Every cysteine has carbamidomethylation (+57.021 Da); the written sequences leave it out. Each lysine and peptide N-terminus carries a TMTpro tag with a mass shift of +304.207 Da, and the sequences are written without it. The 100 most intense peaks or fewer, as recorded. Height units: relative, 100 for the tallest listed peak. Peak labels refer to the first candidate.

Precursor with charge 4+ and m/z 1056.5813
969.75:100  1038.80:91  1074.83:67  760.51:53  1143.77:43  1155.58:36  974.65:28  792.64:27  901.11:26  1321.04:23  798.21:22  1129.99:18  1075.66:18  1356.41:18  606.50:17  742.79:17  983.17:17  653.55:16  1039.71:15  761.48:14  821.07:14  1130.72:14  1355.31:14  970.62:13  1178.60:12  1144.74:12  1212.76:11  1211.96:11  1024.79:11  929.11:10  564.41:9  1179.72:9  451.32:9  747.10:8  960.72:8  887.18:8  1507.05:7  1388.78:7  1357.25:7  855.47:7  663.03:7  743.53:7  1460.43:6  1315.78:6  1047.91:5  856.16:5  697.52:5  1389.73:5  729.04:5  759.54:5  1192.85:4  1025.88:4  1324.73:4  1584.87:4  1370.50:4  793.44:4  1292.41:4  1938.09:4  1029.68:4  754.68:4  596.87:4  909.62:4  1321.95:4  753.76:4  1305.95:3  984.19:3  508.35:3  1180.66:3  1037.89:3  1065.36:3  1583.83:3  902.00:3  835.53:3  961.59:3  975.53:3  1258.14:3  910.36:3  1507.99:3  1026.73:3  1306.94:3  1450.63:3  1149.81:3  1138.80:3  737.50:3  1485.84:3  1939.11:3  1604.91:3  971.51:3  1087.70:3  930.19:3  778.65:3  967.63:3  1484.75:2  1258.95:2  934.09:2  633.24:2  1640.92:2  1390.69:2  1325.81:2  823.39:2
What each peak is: 451.32: y1; 564.41: y2; 760.51: y4; 1192.85: y5; 1305.95: y6; 653.55: y6^2; 798.21: y9^2; 1938.09: y12; 969.75: y12^2; 1074.83: y14^2; 1138.80: y15^2; 1292.41: y17^2; 1321.04: y18^2; 1370.50: y19^2; 737.50: b1; 967.63: b3; 606.50: b5^2; 1324.73: b6; 1484.75: b7; 742.79: b7^2; 1583.83: b8; 792.64: b8^2; 1640.92: b9; 821.07: b9^2; 901.11: b10^2; 974.65: b11^2; 1038.80: b12^2; 1143.77: b14^2; 1155.58: b22^3; 1211.96: y16^2 or b5; 761.48: y4+i; 1306.94: y6+i; 1325.81: b6+i; 1485.84: b7+i; 1939.11: y12+i
First choice: KTEEDLCVGCFQPIPMDSSDLKPVLK (0.99)
Modifications: only the fixed ones; Molecular formula: C162[13C]28H312N36[15N]8O55S3; Calculated monoisotopic mass: 4222.2834 Da; Backbone bonds with an ion: 17 of 25; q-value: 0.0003; Neutral mass: 4222.296 Da

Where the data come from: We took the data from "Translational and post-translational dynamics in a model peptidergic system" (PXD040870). The sample was obtained from Rattus norvegicus. Sample conditions: strain: Sprague Dawley; material: supraoptic nucleus (neuronal cell bodies); group: treatments mixed within TMT plex: control and 48 h water deprivation; fraction: 13. Enzyme: trypsin. The instrument in this experiment was Orbitrap Fusion Lumos; ions were fragmented by CID. Fragment tolerance: 0.5 m/z.